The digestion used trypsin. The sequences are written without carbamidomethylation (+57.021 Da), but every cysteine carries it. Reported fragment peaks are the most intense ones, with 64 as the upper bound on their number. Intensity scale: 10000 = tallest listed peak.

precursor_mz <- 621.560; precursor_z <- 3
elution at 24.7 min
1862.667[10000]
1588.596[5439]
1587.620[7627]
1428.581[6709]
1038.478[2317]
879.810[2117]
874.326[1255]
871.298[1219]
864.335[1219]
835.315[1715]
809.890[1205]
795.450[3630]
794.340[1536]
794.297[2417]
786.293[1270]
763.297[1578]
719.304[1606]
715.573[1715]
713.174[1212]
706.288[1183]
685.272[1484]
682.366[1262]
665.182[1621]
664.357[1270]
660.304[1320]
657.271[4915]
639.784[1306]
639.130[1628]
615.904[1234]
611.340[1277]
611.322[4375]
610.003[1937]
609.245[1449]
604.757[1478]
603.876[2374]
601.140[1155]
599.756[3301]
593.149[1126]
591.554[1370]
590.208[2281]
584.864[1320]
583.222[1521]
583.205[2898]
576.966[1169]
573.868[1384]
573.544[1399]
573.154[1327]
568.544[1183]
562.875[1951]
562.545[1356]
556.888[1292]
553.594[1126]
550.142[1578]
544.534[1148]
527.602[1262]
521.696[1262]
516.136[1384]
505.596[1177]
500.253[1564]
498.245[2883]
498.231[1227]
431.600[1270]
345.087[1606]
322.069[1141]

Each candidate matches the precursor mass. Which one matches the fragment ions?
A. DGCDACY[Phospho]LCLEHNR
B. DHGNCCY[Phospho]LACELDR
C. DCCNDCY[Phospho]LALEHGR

DCCNDCY[Phospho]LALEHGR, labeled C.

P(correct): 99%
Fragment annotation: 498.245 [y4]; 550.142 [b4]; 583.222 [y13+++]; 599.756 [y9++]; 611.322 [y5]; 657.271 [y10++]; 664.357 [y6-H2O]; 682.366 [y6]; 795.450 [y7]; 874.326 [y13++]; 1038.478 [y8]; 1587.620 [y12]; 1862.667 [p]